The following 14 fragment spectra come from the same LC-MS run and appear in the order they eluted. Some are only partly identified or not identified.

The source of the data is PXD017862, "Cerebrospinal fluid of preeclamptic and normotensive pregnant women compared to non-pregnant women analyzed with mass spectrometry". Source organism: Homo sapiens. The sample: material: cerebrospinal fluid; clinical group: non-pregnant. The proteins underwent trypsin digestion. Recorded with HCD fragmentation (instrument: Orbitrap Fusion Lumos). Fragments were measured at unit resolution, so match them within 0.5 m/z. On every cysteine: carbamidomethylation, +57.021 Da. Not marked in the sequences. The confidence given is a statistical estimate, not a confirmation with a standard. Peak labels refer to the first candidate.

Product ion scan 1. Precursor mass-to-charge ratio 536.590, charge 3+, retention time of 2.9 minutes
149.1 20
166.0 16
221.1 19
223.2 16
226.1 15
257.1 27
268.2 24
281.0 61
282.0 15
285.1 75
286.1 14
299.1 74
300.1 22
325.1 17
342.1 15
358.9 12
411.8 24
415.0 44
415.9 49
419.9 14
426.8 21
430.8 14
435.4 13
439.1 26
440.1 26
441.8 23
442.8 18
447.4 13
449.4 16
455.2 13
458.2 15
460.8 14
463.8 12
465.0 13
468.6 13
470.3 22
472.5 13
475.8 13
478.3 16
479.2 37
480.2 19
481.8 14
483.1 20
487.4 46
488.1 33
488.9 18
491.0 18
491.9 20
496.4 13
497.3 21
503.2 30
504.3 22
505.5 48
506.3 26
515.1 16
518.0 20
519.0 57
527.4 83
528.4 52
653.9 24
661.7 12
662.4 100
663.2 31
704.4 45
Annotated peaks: no ion series assigned
What it could be: unidentified

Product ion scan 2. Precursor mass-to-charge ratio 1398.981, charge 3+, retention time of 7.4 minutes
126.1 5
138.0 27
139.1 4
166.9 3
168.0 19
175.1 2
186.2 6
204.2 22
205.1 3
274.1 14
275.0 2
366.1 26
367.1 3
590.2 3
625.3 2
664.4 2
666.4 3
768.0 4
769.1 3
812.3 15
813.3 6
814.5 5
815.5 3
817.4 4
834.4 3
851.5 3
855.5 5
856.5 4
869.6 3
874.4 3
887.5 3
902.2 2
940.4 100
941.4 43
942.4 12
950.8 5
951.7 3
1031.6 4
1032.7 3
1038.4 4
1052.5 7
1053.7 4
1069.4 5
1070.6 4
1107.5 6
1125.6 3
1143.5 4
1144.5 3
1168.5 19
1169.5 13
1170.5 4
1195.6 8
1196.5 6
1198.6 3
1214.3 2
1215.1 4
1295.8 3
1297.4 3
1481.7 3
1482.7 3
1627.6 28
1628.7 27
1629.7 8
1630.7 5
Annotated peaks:
274.1: b2 +LC
138.0: b2^2
590.2: b4 +CR
1143.5: b9
1214.3: b10 +A
1627.6: b14
1038.4: y9-17
1144.5: b9 13C
1628.7: b14 13C
What it could be:
1) LCCRM[Oxidation]TFGTAGLRSAMGAGFCYINDLTVIQSTQGMYK (confidence 25%)
2) YYDQ[Deamidated]AEDESHSFTLTSETNTATVTQLSPGHIYGFQVR as its M+1 isotope (confidence 10%)
3) YYDQAEDESHSFTLTSETN[Deamidated]TATVTQLSPGHIYGFQVR as its M+1 isotope (confidence 10%)
4) none of these (confidence 55%)

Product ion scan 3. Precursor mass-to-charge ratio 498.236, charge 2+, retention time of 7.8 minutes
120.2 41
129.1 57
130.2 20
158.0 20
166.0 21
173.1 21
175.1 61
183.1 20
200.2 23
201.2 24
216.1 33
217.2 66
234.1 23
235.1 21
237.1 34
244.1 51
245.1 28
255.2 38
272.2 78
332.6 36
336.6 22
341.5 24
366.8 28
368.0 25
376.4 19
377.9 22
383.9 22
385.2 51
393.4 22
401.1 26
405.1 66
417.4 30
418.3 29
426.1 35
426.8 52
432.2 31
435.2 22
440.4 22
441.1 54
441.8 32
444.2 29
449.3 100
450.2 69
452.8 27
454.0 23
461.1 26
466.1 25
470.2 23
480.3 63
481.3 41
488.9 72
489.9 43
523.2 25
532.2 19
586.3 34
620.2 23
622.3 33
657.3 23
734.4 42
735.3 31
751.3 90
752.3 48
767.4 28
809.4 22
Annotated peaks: no ion series assigned
What it could be: no reliable match

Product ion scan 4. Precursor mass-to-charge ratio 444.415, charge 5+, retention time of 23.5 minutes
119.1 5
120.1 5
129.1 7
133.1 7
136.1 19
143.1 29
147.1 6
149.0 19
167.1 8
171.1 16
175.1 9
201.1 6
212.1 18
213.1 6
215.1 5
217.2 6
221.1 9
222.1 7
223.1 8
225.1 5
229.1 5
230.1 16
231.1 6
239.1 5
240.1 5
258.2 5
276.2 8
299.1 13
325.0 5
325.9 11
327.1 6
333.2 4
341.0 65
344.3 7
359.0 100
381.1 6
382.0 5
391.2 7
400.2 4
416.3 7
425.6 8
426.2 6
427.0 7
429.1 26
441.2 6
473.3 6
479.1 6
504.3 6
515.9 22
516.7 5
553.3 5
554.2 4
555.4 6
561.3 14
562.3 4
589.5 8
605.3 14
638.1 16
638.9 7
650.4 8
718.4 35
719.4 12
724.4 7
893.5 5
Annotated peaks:
175.1: y1 +R
416.3: y3 +LK
553.3: y4 +H
650.4: y5 +P
325.9: y5^2
893.5: y7 +DQ
515.9: y8^2 +H
589.5: y9^2 +F
638.1: y10^2 +P
425.6: y10^3
718.4: y11^2 +C
230.1: b2 +TQ
441.2: b4 +PN
221.1: b4^2
212.1: b2-18
299.1: a3
120.1: F immonium
What it could be:
1) TQPNLDN[Deamidated]CPFHDQPHLKR (confidence 60%)
2) TQPNLDNCPFHDQ[Deamidated]PHLKR (confidence 20%)
3) TQPN[Deamidated]LDNCPFHDQPHLKR (confidence 10%)
The site of the modification is ambiguous.
Protein match: Cystatin-C (CST3, P01034)

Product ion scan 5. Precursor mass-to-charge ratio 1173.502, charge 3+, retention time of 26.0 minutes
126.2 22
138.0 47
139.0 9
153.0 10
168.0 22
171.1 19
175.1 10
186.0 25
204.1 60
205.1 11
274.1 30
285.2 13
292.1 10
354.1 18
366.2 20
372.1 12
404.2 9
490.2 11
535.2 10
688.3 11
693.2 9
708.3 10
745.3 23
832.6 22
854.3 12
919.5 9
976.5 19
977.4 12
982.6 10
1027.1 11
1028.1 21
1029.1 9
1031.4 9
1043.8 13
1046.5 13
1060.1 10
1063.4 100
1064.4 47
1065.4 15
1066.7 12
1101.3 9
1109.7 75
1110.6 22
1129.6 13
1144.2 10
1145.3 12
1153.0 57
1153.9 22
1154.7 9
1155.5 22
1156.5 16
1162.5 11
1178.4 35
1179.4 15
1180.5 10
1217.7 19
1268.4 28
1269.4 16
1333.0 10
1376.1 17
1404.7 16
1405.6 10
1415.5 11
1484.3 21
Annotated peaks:
175.1: y1 +R
688.3: y7
745.3: y8 +G
832.6: y9 +S
919.5: y10 +S
976.5: y11 +G
1063.4: y12 +S
1178.4: y13 +N[Deamidated]
1109.7: y23^2
1153.0: y24^2 +S
1217.7: y25^2 +E
1268.4: y26^2 +T
1333.0: y27^2 +E
1376.1: y28^2 +S
1404.7: y29^2 +G
1154.7: y36^3
285.2: b4-18
372.1: b5-18
535.2: b6-18
693.2: b8-18
977.4: y11 13C
1064.4: y12 13C
1179.4: y13 13C
What it could be:
1) GGSTSYGTGSETESPRNPSSAGSWN[Deamidated]SGSSGPGSTGNR (confidence 85%)
2) none of these (confidence 15%)
Mods: deamidation on N25 | Bonds covered: 16 of 36 | Protein match: Fibrinogen alpha chain (FGA, P02671) | Order not shown by the fragments: G2-T8, P15-W24, P31-N36

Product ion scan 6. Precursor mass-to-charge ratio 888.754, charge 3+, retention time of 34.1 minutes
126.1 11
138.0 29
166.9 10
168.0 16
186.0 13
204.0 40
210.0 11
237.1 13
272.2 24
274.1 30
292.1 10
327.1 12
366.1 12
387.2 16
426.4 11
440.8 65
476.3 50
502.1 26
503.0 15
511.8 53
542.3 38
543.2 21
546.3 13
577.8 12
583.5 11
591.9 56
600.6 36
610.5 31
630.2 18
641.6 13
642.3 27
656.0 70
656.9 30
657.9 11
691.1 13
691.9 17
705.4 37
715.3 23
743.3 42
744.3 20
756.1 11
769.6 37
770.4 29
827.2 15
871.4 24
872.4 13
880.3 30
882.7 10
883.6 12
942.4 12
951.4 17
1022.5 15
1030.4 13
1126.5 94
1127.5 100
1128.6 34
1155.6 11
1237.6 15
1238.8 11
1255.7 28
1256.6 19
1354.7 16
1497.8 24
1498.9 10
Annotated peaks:
542.3: y5
770.4: y7 +LD
871.4: y8 +T
942.4: y9 +A
1126.5: y11 +PS
1255.7: y12 +Q[Deamidated]
1354.7: y13 +V
641.6: y18^3
387.2: b3 +RDD
502.1: b4 +D
630.2: b6 +GA
743.3: b7 +L
880.3: b8 +H
440.8: b8^2
951.4: b9 +A
476.3: b9^2
1022.5: b10 +A
511.8: b10^2
591.9: b11^2 +C
656.0: b12^2 +Q
705.4: b13^2 +V
769.6: b14^2 +Q[Deamidated]
1237.6: y12-18
715.3: a7
882.7: p-18^3
744.3: b7 13C
872.4: y8 13C
1238.8: y12-18 13C
1256.6: y12 13C
What it could be:
1) RDDDGALHAACQVQ[Deamidated]PSATLDAAQPR (confidence 75%)
2) none of these (confidence 25%)

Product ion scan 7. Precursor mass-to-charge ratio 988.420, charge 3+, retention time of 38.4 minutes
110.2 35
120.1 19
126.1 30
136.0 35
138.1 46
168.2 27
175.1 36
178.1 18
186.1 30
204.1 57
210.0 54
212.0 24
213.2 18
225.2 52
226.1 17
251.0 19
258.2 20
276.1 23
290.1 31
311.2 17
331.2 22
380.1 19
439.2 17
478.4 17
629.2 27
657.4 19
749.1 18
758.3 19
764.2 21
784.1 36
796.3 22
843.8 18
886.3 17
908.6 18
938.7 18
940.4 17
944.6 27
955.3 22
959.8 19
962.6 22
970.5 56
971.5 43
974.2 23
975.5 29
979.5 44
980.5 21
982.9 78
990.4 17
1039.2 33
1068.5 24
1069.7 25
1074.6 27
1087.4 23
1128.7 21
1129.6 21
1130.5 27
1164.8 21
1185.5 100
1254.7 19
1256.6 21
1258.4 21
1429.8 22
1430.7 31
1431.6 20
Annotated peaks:
175.1: y1 +R
276.1: y2 +T
1129.6: y10
1429.8: y13 +GNE
784.1: y14^2 +H
1039.2: y18^2
225.2: b2 +HS
886.3: b8
796.3: b14^2
258.2: y2-18
955.3: b9-18
1068.5: b10-18
758.3: b13-18^2
843.8: b15-18^2
908.6: b16-18^2
1258.4: y11 or b22^2
110.2: H immonium
120.1: F immonium
136.0: Y immonium
What it could be:
1) HSCQSDGNSIYFHGNEGSEFNFATTR as its M+1 isotope (confidence 45%)
2) none of these (confidence 55%)

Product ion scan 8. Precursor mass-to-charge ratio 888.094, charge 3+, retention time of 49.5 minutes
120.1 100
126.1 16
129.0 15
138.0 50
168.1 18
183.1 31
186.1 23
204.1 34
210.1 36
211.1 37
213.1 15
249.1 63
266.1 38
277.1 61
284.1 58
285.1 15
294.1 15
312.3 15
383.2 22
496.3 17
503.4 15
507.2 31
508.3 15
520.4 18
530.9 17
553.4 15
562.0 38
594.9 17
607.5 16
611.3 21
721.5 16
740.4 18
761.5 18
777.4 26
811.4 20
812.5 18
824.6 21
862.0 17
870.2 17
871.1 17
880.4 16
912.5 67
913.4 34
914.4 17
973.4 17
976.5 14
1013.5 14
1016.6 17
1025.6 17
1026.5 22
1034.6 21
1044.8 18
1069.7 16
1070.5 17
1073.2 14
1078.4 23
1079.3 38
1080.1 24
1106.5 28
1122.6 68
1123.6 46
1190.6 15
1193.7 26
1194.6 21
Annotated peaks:
284.1: y2 +HK
383.2: y3 +V
496.3: y4 +I
611.3: y5 +D
740.4: y6 +E
811.4: y7 +A
912.5: y8 +T
1025.6: y9 +L
1122.6: y10 +P
562.0: y10^2
1193.7: y22^2
277.1: b2 +FQ[Deamidated]
507.2: b4 +DD
129.0: y1-18
266.1: y2-18
249.1: a2
1026.5: b9 or b19^2
120.1: F immonium
913.4: y8 13C
1123.6: y10 13C
What it could be:
1) FQ[Deamidated]DDPDGLHQLDGTPLTAEDIVHK (confidence 98%)
Mods: deamidation on Q2 | Bonds covered: 11 of 23 | Protein match: Secretogranin-3 (SCG3, Q8WXD2) | Order not shown by the fragments: F1-Q2, P5-T14, H23-K24

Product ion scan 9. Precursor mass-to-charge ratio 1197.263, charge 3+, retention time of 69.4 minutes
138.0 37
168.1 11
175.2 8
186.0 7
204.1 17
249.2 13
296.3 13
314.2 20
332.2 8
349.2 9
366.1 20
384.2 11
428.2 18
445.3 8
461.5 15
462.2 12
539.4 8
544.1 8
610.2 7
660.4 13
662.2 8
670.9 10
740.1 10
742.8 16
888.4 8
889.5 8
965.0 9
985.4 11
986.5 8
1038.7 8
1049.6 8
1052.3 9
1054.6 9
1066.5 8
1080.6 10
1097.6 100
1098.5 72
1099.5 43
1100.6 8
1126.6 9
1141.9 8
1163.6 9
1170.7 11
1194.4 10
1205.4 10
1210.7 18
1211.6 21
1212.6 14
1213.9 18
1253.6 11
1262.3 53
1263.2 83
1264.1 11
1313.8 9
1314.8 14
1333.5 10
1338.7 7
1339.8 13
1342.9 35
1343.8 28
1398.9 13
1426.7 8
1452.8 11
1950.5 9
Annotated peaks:
175.2: y1 +R
462.2: y4 +ESA
296.3: y5^2 +E
1211.6: y11
1339.8: y12 +K
1452.8: y13 +L
742.8: y20^3
1141.9: y21^2 +G
1170.7: y22^2 +G
1262.3: y24^2 +PS
1342.9: y25^2 +C
332.2: b3 +ETT
1066.5: b9
1163.6: b10 +P
445.3: y4-17
1080.6: y10-18
1253.6: y24-18^2
314.2: b3-18
662.2: b6-18
888.4: b8-18
889.5: b8-17 or y25-18^3
1212.6: y11 13C
What it could be:
1) ETTFNSLLCPSGGEVSEELSLKLPPN[Deamidated]VVEESAR (confidence 50%)
2) ETTFNSLLCPSGGEVSEELSLKLPPNVVEESAR as its M+1 isotope (confidence 30%)
3) none of these (confidence 20%)
The extra dalton could be deamidation or an isotope peak.

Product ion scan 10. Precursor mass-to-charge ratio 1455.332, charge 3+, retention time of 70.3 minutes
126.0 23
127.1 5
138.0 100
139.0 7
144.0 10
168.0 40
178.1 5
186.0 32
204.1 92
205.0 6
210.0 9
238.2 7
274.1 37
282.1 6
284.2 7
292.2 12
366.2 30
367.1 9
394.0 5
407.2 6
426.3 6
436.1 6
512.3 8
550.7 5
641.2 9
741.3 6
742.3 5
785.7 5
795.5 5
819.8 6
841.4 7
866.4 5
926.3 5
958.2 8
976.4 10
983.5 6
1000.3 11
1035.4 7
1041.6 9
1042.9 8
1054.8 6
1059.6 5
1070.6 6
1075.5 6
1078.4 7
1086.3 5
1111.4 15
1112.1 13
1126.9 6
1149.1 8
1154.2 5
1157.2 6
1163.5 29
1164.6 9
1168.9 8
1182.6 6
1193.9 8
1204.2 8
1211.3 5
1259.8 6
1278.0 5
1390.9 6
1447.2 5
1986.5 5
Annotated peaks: no ion series assigned
What it could be: no peptide assigned

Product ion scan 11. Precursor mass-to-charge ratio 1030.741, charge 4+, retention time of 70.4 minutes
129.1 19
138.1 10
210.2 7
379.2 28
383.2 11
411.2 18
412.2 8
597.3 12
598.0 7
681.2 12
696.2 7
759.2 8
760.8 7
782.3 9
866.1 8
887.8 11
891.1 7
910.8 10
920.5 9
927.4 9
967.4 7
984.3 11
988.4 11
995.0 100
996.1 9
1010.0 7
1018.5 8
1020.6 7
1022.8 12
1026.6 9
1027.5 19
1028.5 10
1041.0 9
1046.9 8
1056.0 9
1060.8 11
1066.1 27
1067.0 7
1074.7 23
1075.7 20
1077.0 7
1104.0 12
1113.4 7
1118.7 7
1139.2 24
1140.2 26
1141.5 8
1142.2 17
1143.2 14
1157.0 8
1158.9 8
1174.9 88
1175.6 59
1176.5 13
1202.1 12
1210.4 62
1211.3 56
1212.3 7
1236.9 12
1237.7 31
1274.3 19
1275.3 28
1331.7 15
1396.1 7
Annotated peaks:
379.2: y3 +GFR
681.2: y12^2
759.2: y13^2 +R
910.8: y16^2 +GFV
995.0: y18^2 +PA
1074.7: y19^2 +C
1139.2: y20^2 +E
1174.9: y21^2 +A
1210.4: y22^2 +A
1274.3: y23^2 +K
887.8: y24^3 +I
1236.9: y32^3
411.2: b4
597.3: b5 +W
696.2: b6 +V
920.5: b24^3
1060.8: b28^3
383.2: a4
What it could be:
1) GESHWVDDDCEEIKAAECPAGFVRPPLIIFSVDGFR as its M+1 isotope (confidence 90%)
Mods: only the fixed ones | Bonds covered: 15 of 35 | Protein match: Autotaxin (ENPP2, Q13822) | Order not shown by the fragments: G1-H4, D7-E12, P19-A20, G21-V23, P25-I28, I29-D33, G34-R36

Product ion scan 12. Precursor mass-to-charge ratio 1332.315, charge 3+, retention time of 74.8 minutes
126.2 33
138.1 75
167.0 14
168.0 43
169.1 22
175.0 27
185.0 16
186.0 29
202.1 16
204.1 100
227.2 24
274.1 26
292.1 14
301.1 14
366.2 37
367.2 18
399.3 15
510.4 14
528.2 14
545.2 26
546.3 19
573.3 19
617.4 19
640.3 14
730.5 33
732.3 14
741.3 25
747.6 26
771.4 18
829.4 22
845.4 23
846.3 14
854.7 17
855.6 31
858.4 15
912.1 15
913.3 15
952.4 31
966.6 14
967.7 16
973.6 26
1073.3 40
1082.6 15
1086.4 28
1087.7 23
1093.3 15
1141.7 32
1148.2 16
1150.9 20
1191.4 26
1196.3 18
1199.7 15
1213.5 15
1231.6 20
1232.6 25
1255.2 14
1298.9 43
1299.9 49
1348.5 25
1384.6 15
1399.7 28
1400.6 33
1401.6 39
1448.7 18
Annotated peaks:
175.0: y1 +R
617.4: y4 +WQK
730.5: y5 +L
366.2: y5^2
845.4: y6 +D
973.6: y7 +K
1199.7: y9 +LL
747.6: y11^2 +MY
966.6: y14^2 +FQY
1191.4: y19^2
1255.2: y20^2 +Q
1298.9: y21^2 +S
1348.5: y22^2 +V
1150.9: y29^3
202.1: b2 +NS
301.1: b3 +V
545.2: b5 +DE
185.0: b2-17
528.2: b5-17
640.3: b6-18
1082.6: b10-17
846.3: y6 13C
What it could be:
1) NSVDELNNNVEAVSQTSSSSFQYMYLLKDLWQKR as its M+1 isotope (confidence 65%)
2) NSVDELNNNVEAVSQ[Deamidated]TSSSSFQYMYLLKDLWQKR (confidence 10%)
3) NSVDELNNNVEAVSQTSSSSFQ[Deamidated]YMYLLKDLWQKR (confidence 5%)
4) none of these (confidence 20%)
Protein match: Fibrinogen beta chain (FGB, P02675)

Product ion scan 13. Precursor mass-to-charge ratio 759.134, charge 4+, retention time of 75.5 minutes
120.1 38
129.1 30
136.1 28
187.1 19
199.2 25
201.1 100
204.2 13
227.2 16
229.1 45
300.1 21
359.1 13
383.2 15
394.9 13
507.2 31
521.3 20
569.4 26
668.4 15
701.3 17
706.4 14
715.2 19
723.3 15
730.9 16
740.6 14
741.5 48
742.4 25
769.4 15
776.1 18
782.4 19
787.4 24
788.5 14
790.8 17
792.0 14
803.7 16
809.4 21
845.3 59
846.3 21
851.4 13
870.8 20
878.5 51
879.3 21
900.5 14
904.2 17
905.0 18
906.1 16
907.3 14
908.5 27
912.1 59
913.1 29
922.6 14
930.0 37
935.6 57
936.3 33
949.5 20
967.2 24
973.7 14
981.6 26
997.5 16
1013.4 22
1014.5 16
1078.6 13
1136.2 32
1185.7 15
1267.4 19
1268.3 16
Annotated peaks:
204.2: y2 +GK
936.3: y9
908.5: y17^2
1078.6: y20^2 +VLK
1136.2: y21^2 +D
1185.7: y22^2 +V
790.8: y22^3
1267.4: y23^2 +Y
845.3: y23^3
878.5: y24^3 +V
912.1: y25^3 +T
935.6: y26^3 +A
229.1: b2 +DL
300.1: b3 +A
129.1: y1-18
187.1: y2-17
383.2: b4-18
201.1: a2
120.1: F immonium
136.1: Y immonium
What it could be:
1) DLATVYVDVLKDSGRDYVSQFEGSALGK as its M+1 isotope (confidence 75%)
2) DLATVYVDVLKDSGRDYVSQ[Deamidated]FEGSALGK (confidence 5%)
3) none of these (confidence 20%)
Protein match: Apolipoprotein A-I (APOA1, P02647)

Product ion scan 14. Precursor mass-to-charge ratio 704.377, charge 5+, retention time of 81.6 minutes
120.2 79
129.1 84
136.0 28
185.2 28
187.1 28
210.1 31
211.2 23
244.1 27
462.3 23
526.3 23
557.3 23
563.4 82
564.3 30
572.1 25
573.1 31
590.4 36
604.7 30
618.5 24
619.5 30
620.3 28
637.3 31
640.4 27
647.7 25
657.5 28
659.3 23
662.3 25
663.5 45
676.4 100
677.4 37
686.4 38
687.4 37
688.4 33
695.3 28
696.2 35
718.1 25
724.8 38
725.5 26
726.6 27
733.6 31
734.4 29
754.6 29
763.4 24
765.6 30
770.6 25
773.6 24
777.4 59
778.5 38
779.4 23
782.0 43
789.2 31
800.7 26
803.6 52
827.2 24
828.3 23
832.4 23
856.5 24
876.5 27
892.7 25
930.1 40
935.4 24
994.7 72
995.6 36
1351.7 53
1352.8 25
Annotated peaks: no ion series assigned
What it could be: not identified